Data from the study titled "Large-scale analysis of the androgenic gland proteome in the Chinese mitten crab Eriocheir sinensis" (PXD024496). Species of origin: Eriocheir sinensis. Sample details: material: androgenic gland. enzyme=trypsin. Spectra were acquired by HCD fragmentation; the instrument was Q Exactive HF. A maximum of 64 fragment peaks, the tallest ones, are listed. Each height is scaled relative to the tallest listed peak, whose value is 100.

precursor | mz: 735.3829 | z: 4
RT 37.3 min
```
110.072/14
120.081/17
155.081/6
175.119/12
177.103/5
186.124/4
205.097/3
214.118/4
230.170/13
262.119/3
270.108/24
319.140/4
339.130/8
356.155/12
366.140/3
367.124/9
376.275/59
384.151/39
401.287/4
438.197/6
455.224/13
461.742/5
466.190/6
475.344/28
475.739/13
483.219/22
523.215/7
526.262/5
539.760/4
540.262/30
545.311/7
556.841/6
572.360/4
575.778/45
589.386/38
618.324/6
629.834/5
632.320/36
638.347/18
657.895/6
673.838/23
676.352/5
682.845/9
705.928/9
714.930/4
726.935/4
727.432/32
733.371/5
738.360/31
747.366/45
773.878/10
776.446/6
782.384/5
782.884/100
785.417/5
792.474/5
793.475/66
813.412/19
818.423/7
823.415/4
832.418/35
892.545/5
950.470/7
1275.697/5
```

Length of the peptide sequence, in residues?
It contains 23 residues.

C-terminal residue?
Lysine [K].

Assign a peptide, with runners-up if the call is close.
(tmt)-SVEMHHEALTEAVPGDNVGFNVK(tmt) (high)

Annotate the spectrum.
782.88  b12++
793.48  y5
376.28  y1
747.37  b11++
575.78  b8++
384.15  internal-PGDN
589.39  y3
632.32  b9++
832.42  b13++
738.36  b11-H2O++
540.26  b7++
475.34  y2
270.11  internal-PGD
673.84  b10-H2O++
483.22  internal-PGDNV
813.41  b5
638.35  y10++
120.08  imm F
110.07  imm H
230.17  cleaved tag
475.74  b6++
773.88  b12-H2O++
682.85  b10++
950.47  b6
545.31  b3
155.08  internal-PG
776.45  y5-NH3
629.83  y10-NH3++
177.10  internal-GF-CO
1275.70  y10
676.35  b4
785.42  a5
892.55  y6
823.42  b13-H2O++
186.12  internal-NV-CO
572.36  y3-NH3
214.12  internal-NV
319.14  internal-GFN
262.12  internal-FN
205.10  internal-GF

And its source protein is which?
Elongation factor 1-alpha (A0A2D1N515), residues 291 to 313.

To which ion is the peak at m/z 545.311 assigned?
The signal at m/z 545.311 is annotated b3: the first 3 residues (SVE), charge 1+.